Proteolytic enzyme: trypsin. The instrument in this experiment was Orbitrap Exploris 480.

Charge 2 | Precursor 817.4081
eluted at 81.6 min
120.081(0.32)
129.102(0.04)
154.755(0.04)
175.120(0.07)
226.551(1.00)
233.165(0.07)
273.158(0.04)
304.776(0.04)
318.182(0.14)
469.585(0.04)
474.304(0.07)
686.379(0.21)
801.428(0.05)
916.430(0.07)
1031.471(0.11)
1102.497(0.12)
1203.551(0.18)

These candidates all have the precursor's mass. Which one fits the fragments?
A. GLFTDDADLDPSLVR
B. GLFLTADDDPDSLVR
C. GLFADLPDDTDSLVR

Best fit: B
Matching b and y ions: 4 for A, 8 for B and 3 for C.

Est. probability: 99%
Peak assignments:
m/z 120.081: immonium F
m/z 175.120: y1
m/z 318.182: b3
m/z 474.304: y4
m/z 686.379: y6
m/z 916.430: y8
m/z 1031.471: y9
m/z 1102.497: y10
m/z 1203.551: y11